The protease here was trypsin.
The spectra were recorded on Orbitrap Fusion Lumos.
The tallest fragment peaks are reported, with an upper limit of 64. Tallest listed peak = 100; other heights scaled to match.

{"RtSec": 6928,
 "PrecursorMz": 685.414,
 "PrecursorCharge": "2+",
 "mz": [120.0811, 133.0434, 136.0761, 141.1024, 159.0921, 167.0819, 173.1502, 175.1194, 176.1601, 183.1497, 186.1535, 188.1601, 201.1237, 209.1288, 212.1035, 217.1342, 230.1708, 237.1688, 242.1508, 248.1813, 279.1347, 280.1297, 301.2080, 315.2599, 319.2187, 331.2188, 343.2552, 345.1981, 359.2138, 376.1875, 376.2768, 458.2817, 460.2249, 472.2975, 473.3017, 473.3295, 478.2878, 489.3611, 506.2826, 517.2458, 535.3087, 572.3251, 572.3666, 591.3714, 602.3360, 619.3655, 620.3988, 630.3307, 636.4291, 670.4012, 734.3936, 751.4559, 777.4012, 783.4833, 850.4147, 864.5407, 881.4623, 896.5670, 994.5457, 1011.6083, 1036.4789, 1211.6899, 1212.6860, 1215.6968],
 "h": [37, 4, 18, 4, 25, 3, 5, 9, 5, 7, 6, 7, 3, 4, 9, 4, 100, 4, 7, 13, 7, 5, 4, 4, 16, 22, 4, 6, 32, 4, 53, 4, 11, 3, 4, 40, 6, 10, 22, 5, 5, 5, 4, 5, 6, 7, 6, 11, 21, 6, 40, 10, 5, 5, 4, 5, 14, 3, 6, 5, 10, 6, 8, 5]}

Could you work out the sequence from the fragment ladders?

The precursor at m/z 685.414 with charge 2+ has a neutral mass of 1368.813 Da.

The y ions, taken from the C-terminus, build up from water plus a proton (19.018):
y1 376.2768: +357.2590 = K(+229.16)
y2 489.3611: +113.0843 = L/I
y3 636.4291: +147.0680 = F
y4 751.4559: +115.0268 = D
y5 864.5407: +113.0848 = L/I
y6 1011.6083: +147.0676 = F
The gap from the last y ion to the whole peptide (MH+) is 358.21, which corresponds to E with the terminal +229.16

b-ion ladder, read starting at the N-terminus, from a single proton (1.007):
b1 359.2138: +358.2065 = E with the terminal +229.16
b2 506.2826: +147.0688 = F
b3 619.3655: +113.0829 = L/I
b4 734.3936: +115.0281 = D
b5 881.4623: +147.0687 = F
b6 994.5457: +113.0834 = L/I
End of the b ladder to MH+ - H2O: 357.26 = K(+229.16)

The sequence assigned to this spectrum is (+229.16)-EFIDFLK(+229.16), and its computed mass is 1368.806 Da. The steps do not tell L from I, so the letters chosen there are not shown by the ladders.

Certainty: high
Fragment matches:
- Imm-F, 120.0811
- intact tag, 230.1708
- a1, 331.2188
- b1, 359.2138
- int(FID), 376.1875
- y1, 376.2768
- a2, 478.2878
- y2, 489.3611
- b2, 506.2826
- a3, 591.3714
- b3, 619.3655
- y3, 636.4291
- b4, 734.3936
- y4, 751.4559
- y5, 864.5407
- b5, 881.4623
- b6, 994.5457
- y6, 1011.6083